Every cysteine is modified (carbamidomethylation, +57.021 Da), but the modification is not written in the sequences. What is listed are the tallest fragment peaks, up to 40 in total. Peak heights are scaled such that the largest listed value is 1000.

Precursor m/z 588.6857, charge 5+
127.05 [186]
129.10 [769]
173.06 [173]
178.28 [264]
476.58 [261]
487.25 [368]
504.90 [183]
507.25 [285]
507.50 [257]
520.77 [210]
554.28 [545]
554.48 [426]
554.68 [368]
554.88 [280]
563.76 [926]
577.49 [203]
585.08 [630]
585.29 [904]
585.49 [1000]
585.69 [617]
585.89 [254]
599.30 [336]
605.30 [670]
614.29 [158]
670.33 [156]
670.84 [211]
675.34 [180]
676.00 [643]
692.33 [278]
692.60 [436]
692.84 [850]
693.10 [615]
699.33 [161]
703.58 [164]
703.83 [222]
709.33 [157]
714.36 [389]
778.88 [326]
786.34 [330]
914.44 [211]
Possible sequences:
#1 GDAAREGEKPDEKESGDKPEAQKPNEK | 0.90
Elemental formula: C120H195N37O49
Calculated monoisotopic mass: 2938.3904 Da
Mass error: +0.6 ppm
Explained intensity: 71%
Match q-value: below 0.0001
Protein: Hypoxia up-regulated protein 1 (Hyou1, Q9JKR6)
Residues: 643-669
Measured neutral mass: 2938.392 Da
Stretches of unproven order: G1-D2, A3-E8, P10-D11, E12-K13, G16-K18, P19-E20, A21-K23, P24-K27
Annotation:
* 129.10 = y(1)-H2O
* 173.06 = b(2)
* 476.58 = y(13) 3+
* 487.25 = y(4)
* 504.90 = b(14) 3+
* 520.77 = y(9) 2+
* 554.28 = y(25) 5+
* 554.48 = y(25) 5+ M+1
* 554.68 = y(25) 5+ M+2
* 554.88 = y(25) 5+ M+3
* 563.76 = b(11) 2+
* 585.08 = prec-H2O 5+
* 585.29 = prec-NH3 5+
* 585.49 = prec-NH3 5+ M+1
* 585.69 = prec-NH3 5+ M+2
* 585.89 = prec-NH3 5+ M+3
* 605.30 = y(16) 3+
* 670.84 = y(12) 2+
* 676.00 = y(18) 3+
* 692.33 = b(13) 2+
* 709.33 = b(20) 3+
* 714.36 = y(13) 2+
* 778.88 = y(14) 2+
* 786.34 = b(8)
* 914.44 = b(9)

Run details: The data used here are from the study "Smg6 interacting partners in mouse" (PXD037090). Species: Mus musculus. Recorded for this sample: material: chromatoid body from testis; genotype: Smg6 germ-cell conditional knockout (Ngn3-Cre); extract: DDX4 immunoprecipitation (chromatoid body isolation). Peptides were produced with trypsin as the protease. MS2 spectra: HCD, acquired on LTQ Orbitrap Elite.